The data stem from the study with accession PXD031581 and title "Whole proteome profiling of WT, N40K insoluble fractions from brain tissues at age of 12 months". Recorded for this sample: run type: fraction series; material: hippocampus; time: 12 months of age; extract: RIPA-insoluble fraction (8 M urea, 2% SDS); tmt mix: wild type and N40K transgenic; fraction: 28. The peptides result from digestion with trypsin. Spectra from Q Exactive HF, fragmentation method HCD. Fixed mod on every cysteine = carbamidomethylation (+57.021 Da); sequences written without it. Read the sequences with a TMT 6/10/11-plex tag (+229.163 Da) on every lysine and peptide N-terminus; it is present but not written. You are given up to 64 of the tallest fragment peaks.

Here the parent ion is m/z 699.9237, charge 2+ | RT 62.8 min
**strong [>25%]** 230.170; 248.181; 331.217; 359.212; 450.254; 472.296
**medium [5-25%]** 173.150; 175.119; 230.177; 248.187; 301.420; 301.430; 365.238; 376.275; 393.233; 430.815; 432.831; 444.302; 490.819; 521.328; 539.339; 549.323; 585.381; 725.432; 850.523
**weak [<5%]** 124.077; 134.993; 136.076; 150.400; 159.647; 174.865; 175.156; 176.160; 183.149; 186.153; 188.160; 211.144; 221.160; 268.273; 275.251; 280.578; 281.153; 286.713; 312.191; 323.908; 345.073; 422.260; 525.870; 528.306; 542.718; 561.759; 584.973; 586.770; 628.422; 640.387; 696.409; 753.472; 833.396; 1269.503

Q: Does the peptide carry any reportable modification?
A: No, none.

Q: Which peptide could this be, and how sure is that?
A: YGVPLTYK
P(correct): 0.99

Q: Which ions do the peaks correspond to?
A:
ion	m/z
tag ion	230.170
b2	450.254
y1	376.275
b3	549.323
a3	521.328
y5	850.523
b1	393.233
y2	539.339
a1	365.238
Imm-Y	136.076
int PLT	312.191
y3	640.387
a2	422.260
y4	753.472

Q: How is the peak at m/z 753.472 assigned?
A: That's y4 at m/z 753.472, in other words the last 4 residues (LTYK), charge 1+.

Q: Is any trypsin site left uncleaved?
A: No missed cleavages.

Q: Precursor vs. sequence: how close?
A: Error +0.3 ppm vs. calculated m/z 699.9235.